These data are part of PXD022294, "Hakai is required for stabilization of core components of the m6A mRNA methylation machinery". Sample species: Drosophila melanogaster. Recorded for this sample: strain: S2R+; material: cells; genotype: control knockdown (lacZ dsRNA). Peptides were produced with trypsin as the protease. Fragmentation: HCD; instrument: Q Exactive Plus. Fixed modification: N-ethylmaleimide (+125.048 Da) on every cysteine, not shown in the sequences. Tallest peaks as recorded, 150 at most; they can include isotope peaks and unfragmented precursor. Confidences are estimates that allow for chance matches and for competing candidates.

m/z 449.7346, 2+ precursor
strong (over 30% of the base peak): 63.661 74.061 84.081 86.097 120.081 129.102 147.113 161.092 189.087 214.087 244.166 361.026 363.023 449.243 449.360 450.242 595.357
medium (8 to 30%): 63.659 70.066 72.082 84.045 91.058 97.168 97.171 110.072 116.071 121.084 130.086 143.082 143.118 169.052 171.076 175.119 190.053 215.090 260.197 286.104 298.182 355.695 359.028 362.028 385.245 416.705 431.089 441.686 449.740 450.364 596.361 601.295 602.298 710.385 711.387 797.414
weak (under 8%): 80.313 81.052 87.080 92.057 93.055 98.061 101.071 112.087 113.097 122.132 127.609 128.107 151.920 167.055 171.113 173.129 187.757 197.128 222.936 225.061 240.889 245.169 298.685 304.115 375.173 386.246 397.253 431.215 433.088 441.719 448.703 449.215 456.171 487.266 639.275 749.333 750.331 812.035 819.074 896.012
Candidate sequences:
- TSDPTHIK - 99%
Elemental formula: C38H63N11O14
Precursor error: -1.1 ppm
Intensity explained: 32%
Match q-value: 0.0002
Precursor neutral mass: 897.455 Da
Order not shown by the fragments: P4-T5
Fragment annotation: 147.113 [y(1)]; 260.197 [y(2)]; 397.253 [y(3)]; 595.357 [y(5)]; 298.182 [y(5)^2+]; 710.385 [y(6)]; 355.695 [y(6)^2+]; 797.414 [y(7)]; 189.087 [b(2)]; 304.115 [b(3)]; 639.275 [b(6)]; 129.102 [y(1)-H2O]; 130.086 [y(1)-NH3]; 171.076 [b(2)-H2O]; 286.104 [b(3)-H2O]; 74.061 [a(1)]; 161.092 [a(2)]; 70.066 [Imm-P]; 84.081 [Imm-K-NH3]; 86.097 [Imm-L/I]; 110.072 [Imm-H]; 298.685 [y(5)^2+ iso1]; 596.361 [y(5) iso1]; 711.387 [y(6) iso1]